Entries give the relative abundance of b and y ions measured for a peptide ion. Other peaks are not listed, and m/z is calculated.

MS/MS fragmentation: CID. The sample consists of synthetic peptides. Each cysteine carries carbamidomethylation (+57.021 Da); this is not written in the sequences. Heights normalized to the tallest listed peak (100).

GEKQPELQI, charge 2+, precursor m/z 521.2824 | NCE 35
1) m/z 187.071 | y 8 | id b2
2) m/z 222.116 | y 1 | id b4(2+)
3) m/z 260.160 | y 14 | id y2
4) m/z 315.166 | y 11 | id b3
5) m/z 335.164 | y 1 | id b6(2+)
6) m/z 373.245 | y 11 | id y3
7) m/z 391.706 | y 6 | id b7(2+)
8) m/z 428.250 | y 5 | id y7(2+)
9) m/z 443.225 | y 52 | id b4
10) m/z 455.735 | y 100 | id b8(2+)
11) m/z 492.772 | y 4 | id y8(2+)
12) m/z 502.287 | y 3 | id y4
13) m/z 540.278 | y 2 | id b5
14) m/z 599.340 | y 62 | id y5
15) m/z 669.320 | y 18 | id b6
16) m/z 727.398 | y 18 | id y6
17) m/z 782.404 | y 48 | id b7
18) m/z 855.493 | y 23 | id y7
19) m/z 910.463 | y 18 | id b8
20) m/z 984.536 | y 1 | id y8

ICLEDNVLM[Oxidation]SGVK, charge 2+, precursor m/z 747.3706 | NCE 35
1) m/z 246.181 | y 4 | id y2
2) m/z 274.122 | y 27 | id b2
3) m/z 303.203 | y 5 | id y3
4) m/z 375.215 | y 1 | id y7(2+)
5) m/z 387.206 | y 24 | id b3
6) m/z 390.235 | y 21 | id y4
7) m/z 432.236 | y 1 | id y8(2+)
8) m/z 516.249 | y 11 | id b4
9) m/z 537.270 | y 30 | id y5
10) m/z 554.271 | y 3 | id y10(2+)
11) m/z 610.813 | y 8 | id y11(2+)
12) m/z 631.276 | y 21 | id b5
13) m/z 650.354 | y 64 | id y6
14) m/z 690.828 | y 29 | id y12(2+)
15) m/z 749.423 | y 1 | id y7
16) m/z 844.387 | y 19 | id b7
17) m/z 863.466 | y 40 | id y8
18) m/z 957.471 | y 12 | id b8
19) m/z 978.492 | y 54 | id y9
20) m/z 1104.506 | y 13 | id b9
21) m/z 1107.535 | y 63 | id y10
22) m/z 1191.538 | y 3 | id b10
23) m/z 1220.619 | y 100 | id y11
24) m/z 1248.560 | y 2 | id b11
25) m/z 1347.628 | y 16 | id b12
26) m/z 1380.650 | y 2 | id y12

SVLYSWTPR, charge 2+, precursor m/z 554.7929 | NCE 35
1) m/z 175.119 | y 3 | id y1
2) m/z 187.108 | y 26 | id b2
3) m/z 272.172 | y 39 | id y2
4) m/z 280.153 | y 1 | id y4(2+)
5) m/z 300.192 | y 41 | id b3
6) m/z 323.669 | y 1 | id y5(2+)
7) m/z 373.219 | y 49 | id y3
8) m/z 405.201 | y 1 | id y6(2+)
9) m/z 461.743 | y 93 | id y7(2+)
10) m/z 463.255 | y 35 | id b4
11) m/z 511.277 | y 1 | id y8(2+)
12) m/z 550.287 | y 1 | id b5
13) m/z 559.299 | y 4 | id y4
14) m/z 646.331 | y 100 | id y5
15) m/z 736.366 | y 19 | id b6
16) m/z 809.394 | y 97 | id y6
17) m/z 837.414 | y 21 | id b7
18) m/z 922.478 | y 91 | id y7
19) m/z 934.467 | y 1 | id b8
20) m/z 1021.547 | y 1 | id y8

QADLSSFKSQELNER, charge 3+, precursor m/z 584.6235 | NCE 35
1) m/z 175.119 | y 4 | id y1
2) m/z 200.103 | y 3 | id b2
3) m/z 266.148 | y 1 | id y4(2+)
4) m/z 304.162 | y 6 | id y2
5) m/z 315.130 | y 3 | id b3
6) m/z 330.669 | y 1 | id y5(2+)
7) m/z 418.204 | y 16 | id y3
8) m/z 428.214 | y 4 | id b4
9) m/z 438.215 | y 9 | id y7(2+)
10) m/z 439.224 | y 2 | id b8(2+)
11) m/z 482.740 | y 3 | id b9(2+)
12) m/z 502.262 | y 18 | id y8(2+)
13) m/z 515.246 | y 4 | id b5
14) m/z 531.289 | y 21 | id y4
15) m/z 575.796 | y 18 | id y9(2+)
16) m/z 602.278 | y 13 | id b6
17) m/z 611.291 | y 6 | id b11(2+)
18) m/z 619.312 | y 65 | id y10(2+)
19) m/z 660.331 | y 24 | id y5
20) m/z 662.828 | y 100 | id y11(2+)
21) m/z 667.833 | y 2 | id b12(2+)
22) m/z 719.370 | y 29 | id y12(2+)
23) m/z 749.346 | y 2 | id b7
24) m/z 776.884 | y 71 | id y13(2+)
25) m/z 788.390 | y 7 | id y6
26) m/z 789.376 | y 5 | id b14(2+)
27) m/z 812.402 | y 9 | id y14(2+)
28) m/z 875.422 | y 16 | id y7
29) m/z 877.441 | y 3 | id b8
30) m/z 964.473 | y 1 | id b9
31) m/z 1003.517 | y 1 | id y8
32) m/z 1092.532 | y 1 | id b10
33) m/z 1150.585 | y 1 | id y9

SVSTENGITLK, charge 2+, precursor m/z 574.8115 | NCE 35
1) m/z 187.108 | y 17 | id b2
2) m/z 260.197 | y 3 | id y2
3) m/z 266.179 | y 1 | id y5(2+)
4) m/z 274.140 | y 5 | id b3
5) m/z 323.200 | y 1 | id y6(2+)
6) m/z 361.245 | y 23 | id y3
7) m/z 375.187 | y 1 | id b4
8) m/z 387.721 | y 1 | id y7(2+)
9) m/z 438.245 | y 1 | id y8(2+)
10) m/z 474.329 | y 3 | id y4
11) m/z 481.761 | y 34 | id y9(2+)
12) m/z 504.230 | y 4 | id b5
13) m/z 531.295 | y 10 | id y10(2+)
14) m/z 531.350 | y 10 | id y5
15) m/z 618.273 | y 2 | id b6
16) m/z 645.393 | y 19 | id y6
17) m/z 675.294 | y 1 | id b7
18) m/z 774.436 | y 14 | id y7
19) m/z 788.378 | y 6 | id b8
20) m/z 875.483 | y 14 | id y8
21) m/z 889.426 | y 2 | id b9
22) m/z 962.515 | y 100 | id y9
23) m/z 1002.510 | y 3 | id b10
24) m/z 1061.584 | y 1 | id y10

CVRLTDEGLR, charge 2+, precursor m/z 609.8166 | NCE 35
1) m/z 175.119 | y 3 | id y1
2) m/z 260.106 | y 2 | id b2
3) m/z 288.203 | y 1 | id y2
4) m/z 295.151 | y 1 | id y5(2+)
5) m/z 345.224 | y 21 | id y3
6) m/z 373.187 | y 1 | id b6(2+)
7) m/z 402.217 | y 1 | id y7(2+)
8) m/z 416.207 | y 4 | id b3
9) m/z 466.219 | y 3 | id b8(2+)
10) m/z 474.267 | y 93 | id y4
11) m/z 480.267 | y 2 | id y8(2+)
12) m/z 522.761 | y 2 | id b9(2+)
13) m/z 529.292 | y 3 | id b4
14) m/z 589.294 | y 25 | id y5
15) m/z 630.339 | y 3 | id b5
16) m/z 690.342 | y 5 | id y6
17) m/z 745.366 | y 100 | id b6
18) m/z 803.426 | y 8 | id y7
19) m/z 874.409 | y 15 | id b7
20) m/z 931.430 | y 4 | id b8
21) m/z 959.527 | y 2 | id y8
22) m/z 1044.514 | y 11 | id b9
23) m/z 1058.595 | y 1 | id y9

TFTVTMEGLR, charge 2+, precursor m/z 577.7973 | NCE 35
1) m/z 175.119 | y 4 | id y1
2) m/z 249.123 | y 27 | id b2
3) m/z 288.203 | y 4 | id y2
4) m/z 303.157 | y 1 | id y5(2+)
5) m/z 345.224 | y 18 | id y3
6) m/z 350.171 | y 10 | id b3
7) m/z 403.215 | y 2 | id y7(2+)
8) m/z 449.239 | y 18 | id b4
9) m/z 453.739 | y 6 | id y8(2+)
10) m/z 474.267 | y 16 | id y4
11) m/z 527.273 | y 2 | id y9(2+)
12) m/z 550.287 | y 12 | id b5
13) m/z 605.308 | y 24 | id y5
14) m/z 681.328 | y 5 | id b6
15) m/z 706.355 | y 64 | id y6
16) m/z 805.424 | y 25 | id y7
17) m/z 810.370 | y 9 | id b7
18) m/z 867.392 | y 3 | id b8
19) m/z 906.471 | y 100 | id y8
20) m/z 980.476 | y 5 | id b9
21) m/z 1053.540 | y 1 | id y9

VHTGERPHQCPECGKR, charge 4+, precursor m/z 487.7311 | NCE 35
1) m/z 175.119 | y 3 | id y1
2) m/z 227.454 | y 1 | id b6(3+)
3) m/z 237.135 | y 47 | id b2
4) m/z 249.459 | y 1 | id y6(3+)
5) m/z 260.637 | y 8 | id y4(2+)
6) m/z 302.802 | y 2 | id y7(3+)
7) m/z 303.214 | y 2 | id y2
8) m/z 338.182 | y 4 | id b3
9) m/z 345.488 | y 1 | id y8(3+)
10) m/z 360.235 | y 12 | id y3
11) m/z 389.204 | y 1 | id b7(2+)
12) m/z 395.204 | y 2 | id b4
13) m/z 423.526 | y 1 | id y10(3+)
14) m/z 453.700 | y 4 | id y7(2+)
15) m/z 457.733 | y 2 | id b8(2+)
16) m/z 476.886 | y 5 | id b12(3+)
17) m/z 517.729 | y 3 | id y8(2+)
18) m/z 518.573 | y 1 | id y12(3+)
19) m/z 520.266 | y 18 | id y4
20) m/z 521.763 | y 5 | id b9(2+)
21) m/z 524.246 | y 3 | id b5
22) m/z 571.263 | y 100 | id y14(3+)
23) m/z 586.258 | y 3 | id y9(2+)
24) m/z 591.935 | y 3 | id b15(3+)
25) m/z 601.778 | y 5 | id b10(2+)
26) m/z 616.950 | y 3 | id y15(3+)
27) m/z 634.785 | y 1 | id y10(2+)
28) m/z 649.309 | y 2 | id y5
29) m/z 650.304 | y 1 | id b11(2+)
30) m/z 712.835 | y 1 | id y11(2+)
31) m/z 714.826 | y 6 | id b12(2+)
32) m/z 746.361 | y 8 | id y6
33) m/z 794.841 | y 1 | id b13(2+)
34) m/z 906.392 | y 1 | id y7
35) m/z 1034.451 | y 1 | id y8
36) m/z 1042.518 | y 1 | id b9

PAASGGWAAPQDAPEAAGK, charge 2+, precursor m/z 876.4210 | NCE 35
1) m/z 275.171 | y 1 | id y3
2) m/z 327.166 | y 2 | id b4
3) m/z 346.208 | y 3 | id y4
4) m/z 384.188 | y 1 | id b5
5) m/z 441.209 | y 4 | id b6
6) m/z 475.251 | y 1 | id y5
7) m/z 492.243 | y 1 | id y10(2+)
8) m/z 563.280 | y 1 | id y12(2+)
9) m/z 572.304 | y 18 | id y6
10) m/z 627.289 | y 9 | id b7
11) m/z 643.341 | y 22 | id y7
12) m/z 656.320 | y 1 | id y13(2+)
13) m/z 684.831 | y 1 | id y14(2+)
14) m/z 698.326 | y 17 | id b8
15) m/z 713.341 | y 1 | id y15(2+)
16) m/z 756.857 | y 1 | id y16(2+)
17) m/z 758.368 | y 5 | id y8
18) m/z 769.363 | y 40 | id b9
19) m/z 792.376 | y 2 | id y17(2+)
20) m/z 827.895 | y 1 | id y18(2+)
21) m/z 866.416 | y 4 | id b10
22) m/z 886.427 | y 1 | id y9
23) m/z 983.479 | y 100 | id y10
24) m/z 994.474 | y 2 | id b11
25) m/z 1054.516 | y 42 | id y11
26) m/z 1109.501 | y 17 | id b12
27) m/z 1125.553 | y 29 | id y12
28) m/z 1180.538 | y 12 | id b13
29) m/z 1277.591 | y 1 | id b14
30) m/z 1311.633 | y 6 | id y13
31) m/z 1368.654 | y 5 | id y14
32) m/z 1406.634 | y 3 | id b15
33) m/z 1425.676 | y 4 | id y15
34) m/z 1477.671 | y 3 | id b16
35) m/z 1512.708 | y 3 | id y16
36) m/z 1548.708 | y 5 | id b17
37) m/z 1583.745 | y 1 | id y17
38) m/z 1605.729 | y 1 | id b18
39) m/z 1654.782 | y 1 | id y18

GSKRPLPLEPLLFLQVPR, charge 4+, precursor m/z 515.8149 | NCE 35
1) m/z 175.119 | y 1 | id y1
2) m/z 176.108 | y 1 | id b5(3+)
3) m/z 186.124 | y 1 | id y3(2+)
4) m/z 215.132 | y 1 | id b4(2+)
5) m/z 246.154 | y 1 | id b7(3+)
6) m/z 250.153 | y 2 | id y4(2+)
7) m/z 263.658 | y 1 | id b5(2+)
8) m/z 272.172 | y 7 | id y2
9) m/z 273.156 | y 1 | id b3
10) m/z 306.695 | y 8 | id y5(2+)
11) m/z 320.200 | y 1 | id b6(2+)
12) m/z 359.213 | y 1 | id b10(3+)
13) m/z 368.727 | y 1 | id b7(2+)
14) m/z 371.240 | y 19 | id y3
15) m/z 380.229 | y 8 | id y6(2+)
16) m/z 396.908 | y 1 | id b11(3+)
17) m/z 429.257 | y 1 | id b4
18) m/z 434.603 | y 6 | id b12(3+)
19) m/z 436.771 | y 5 | id y7(2+)
20) m/z 489.790 | y 2 | id b9(2+)
21) m/z 493.313 | y 1 | id y8(2+)
22) m/z 499.299 | y 41 | id y4
23) m/z 521.320 | y 7 | id b14(3+)
24) m/z 538.317 | y 2 | id b10(2+)
25) m/z 541.840 | y 1 | id y9(2+)
26) m/z 564.007 | y 7 | id b15(3+)
27) m/z 594.859 | y 25 | id b11(2+)
28) m/z 612.383 | y 11 | id y5
29) m/z 629.380 | y 1 | id b17(3+)
30) m/z 639.394 | y 1 | id b6
31) m/z 639.400 | y 1 | id y16(3+)
32) m/z 651.401 | y 60 | id b12(2+)
33) m/z 668.410 | y 1 | id y17(3+)
34) m/z 711.429 | y 1 | id y12(2+)
35) m/z 724.935 | y 100 | id b13(2+)
36) m/z 736.446 | y 1 | id b7
37) m/z 759.451 | y 7 | id y6
38) m/z 767.971 | y 1 | id y13(2+)
39) m/z 781.477 | y 9 | id b14(2+)
40) m/z 816.498 | y 1 | id y14(2+)
41) m/z 845.506 | y 7 | id b15(2+)
42) m/z 849.531 | y 1 | id b8
43) m/z 872.535 | y 1 | id y7
44) m/z 894.548 | y 1 | id y15(2+)
45) m/z 958.596 | y 1 | id y16(2+)
46) m/z 978.573 | y 1 | id b9

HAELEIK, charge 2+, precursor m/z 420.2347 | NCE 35
1) m/z 147.113 | y 10 | id y1
2) m/z 209.103 | y 15 | id b2
3) m/z 226.119 | y 1 | id b4(2+)
4) m/z 260.197 | y 69 | id y2
5) m/z 290.640 | y 1 | id b5(2+)
6) m/z 338.146 | y 5 | id b3
7) m/z 347.182 | y 1 | id b6(2+)
8) m/z 389.239 | y 1 | id y3
9) m/z 451.230 | y 6 | id b4
10) m/z 502.324 | y 5 | id y4
11) m/z 580.273 | y 100 | id b5
12) m/z 631.366 | y 17 | id y5
13) m/z 693.357 | y 20 | id b6
14) m/z 702.403 | y 21 | id y6